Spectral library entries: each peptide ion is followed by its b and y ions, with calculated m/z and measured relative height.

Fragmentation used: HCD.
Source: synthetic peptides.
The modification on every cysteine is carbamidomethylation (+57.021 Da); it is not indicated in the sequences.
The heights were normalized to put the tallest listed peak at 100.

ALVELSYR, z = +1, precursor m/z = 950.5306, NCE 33
[175.119,71%] = y1, [185.128,36%] = b2,
[284.197,43%] = b3, [338.182,18%] = y2,
[413.239,96%] = b4, [425.214,13%] = y3,
[526.324,14%] = b5, [538.298,100%] = y4,
[613.356,12%] = b6

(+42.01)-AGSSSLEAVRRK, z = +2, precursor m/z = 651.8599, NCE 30
[171.076,23%] = b2, [258.108,42%] = b3,
[303.214,22%] = y2, [345.140,11%] = b4,
[379.735,4%] = y6^2, [432.173,7%] = b5,
[436.277,6%] = y7^2, [459.315,3%] = y3,
[479.793,9%] = y8^2, [523.309,11%] = y9^2,
[545.257,8%] = b6, [566.825,11%] = y10^2,
[578.807,100%] = b11^2, [595.336,21%] = y11^2,
[629.421,12%] = y5, [674.299,9%] = b7,
[745.336,5%] = b8, [758.463,8%] = y6,
[958.579,4%] = y8, [1000.506,15%] = b10,
[1045.611,6%] = y9

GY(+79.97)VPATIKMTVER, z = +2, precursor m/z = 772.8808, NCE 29
[175.119,5%] = y1, [301.058,43%] = b2,
[304.162,2%] = y2, [400.127,27%] = b3,
[403.230,2%] = y3, [489.276,3%] = y8^2,
[497.180,3%] = b4, [504.278,5%] = y4,
[524.795,2%] = y9^2, [568.217,4%] = b5,
[573.321,100%] = y10^2, [622.855,16%] = y11^2,
[635.318,10%] = y5, [669.264,3%] = b6,
[763.413,20%] = y6, [782.348,3%] = b7,
[876.497,12%] = y7, [977.545,20%] = y8,
[1041.484,1%] = b9, [1048.582,9%] = y9,
[1145.635,53%] = y10

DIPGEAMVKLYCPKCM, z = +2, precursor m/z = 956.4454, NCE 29
[229.118,2%] = b2, [310.089,8%] = y2,
[326.171,1%] = b3, [438.184,2%] = y3,
[535.237,15%] = y4, [695.267,7%] = y5,
[700.831,2%] = y11^2, [714.313,2%] = b7,
[765.353,1%] = y12^2, [793.864,1%] = y13^2,
[813.381,2%] = b8, [842.390,100%] = y14^2,
[858.331,5%] = y6, [881.920,3%] = b15^2,
[898.932,4%] = y15^2, [971.415,5%] = y7,
[1054.560,2%] = b10, [1099.510,7%] = y8,
[1198.578,3%] = y9, [1217.623,2%] = b11,
[1329.619,2%] = y10, [1377.654,1%] = b12,
[1400.656,2%] = y11

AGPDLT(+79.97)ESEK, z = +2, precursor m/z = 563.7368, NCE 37
[129.066,35%] = b2, [147.113,79%] = y1,
[226.119,7%] = b3, [276.155,25%] = y2,
[341.146,16%] = b4, [363.187,100%] = y3,
[492.230,64%] = y4, [499.708,65%] = y8^2,
[528.218,16%] = y9^2, [673.244,5%] = y5,
[901.355,50%] = y7, [998.408,6%] = y8

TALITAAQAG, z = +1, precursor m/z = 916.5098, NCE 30
[173.092,40%] = b2, [275.135,11%] = y3,
[286.176,100%] = b3, [399.260,35%] = b4,
[500.308,18%] = b5, [571.345,37%] = b6,
[642.382,26%] = b7, [841.478,15%] = b9

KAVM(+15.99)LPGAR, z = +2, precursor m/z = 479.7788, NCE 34
[175.119,37%] = y1, [200.139,22%] = b2,
[299.208,18%] = b3, [303.178,6%] = y3,
[330.679,2%] = y6^2, [380.213,10%] = y7^2,
[400.230,100%] = y4, [446.243,4%] = b4,
[513.314,53%] = y5, [559.327,6%] = b5,
[660.350,47%] = y6, [759.418,47%] = y7,
[830.455,53%] = y8

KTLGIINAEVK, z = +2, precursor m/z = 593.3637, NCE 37
[147.113,74%] = y1, [230.150,29%] = b2,
[246.181,84%] = y2, [343.234,10%] = b3,
[375.224,19%] = y3, [400.255,6%] = b4,
[406.255,3%] = b8^2, [446.261,39%] = y4,
[513.340,26%] = b5, [560.304,68%] = y5,
[626.424,16%] = b6, [673.388,71%] = y6,
[740.466,16%] = b7, [786.472,16%] = y7,
[811.504,23%] = b8, [843.493,100%] = y8,
[940.546,26%] = b9, [956.578,81%] = y9,
[1039.615,13%] = b10, [1057.625,61%] = y10

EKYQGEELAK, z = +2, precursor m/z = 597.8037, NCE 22
[147.113,16%] = y1, [218.150,10%] = y2,
[258.145,18%] = b2, [331.234,11%] = y3,
[421.208,17%] = b3, [460.277,9%] = y4,
[469.235,5%] = y8^2, [524.751,3%] = b9^2,
[533.282,30%] = y9^2, [549.267,9%] = b4,
[646.341,44%] = y6, [735.331,4%] = b6,
[774.399,28%] = y7, [864.373,4%] = b7,
[937.463,100%] = y8, [977.457,4%] = b8,
[1048.495,11%] = b9

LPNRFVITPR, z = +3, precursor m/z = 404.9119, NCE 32
[175.119,19%] = y1, [272.172,8%] = y2,
[373.219,9%] = y3, [444.774,3%] = y7^2,
[486.303,15%] = y4, [501.796,24%] = y8^2,
[550.322,100%] = y9^2, [585.372,5%] = y5,
[628.357,2%] = b5, [727.425,5%] = b6,
[732.440,7%] = y6

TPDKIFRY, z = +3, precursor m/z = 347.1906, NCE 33
[182.081,9%] = y1, [199.108,3%] = b2,
[314.135,2%] = b3, [338.182,18%] = y2,
[363.719,10%] = y5^2, [421.232,14%] = y6^2,
[469.758,9%] = y7^2, [485.251,100%] = y3,
[598.335,94%] = y4, [726.430,63%] = y5,
[841.457,69%] = y6

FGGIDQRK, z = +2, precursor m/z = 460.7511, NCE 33
[205.097,29%] = b2, [262.119,32%] = b3,
[303.214,6%] = y2, [330.195,7%] = y5^2,
[358.706,34%] = y6^2, [387.217,77%] = y7^2,
[431.272,78%] = y3, [546.299,75%] = y4,
[659.383,12%] = y5, [716.405,52%] = y6,
[773.426,100%] = y7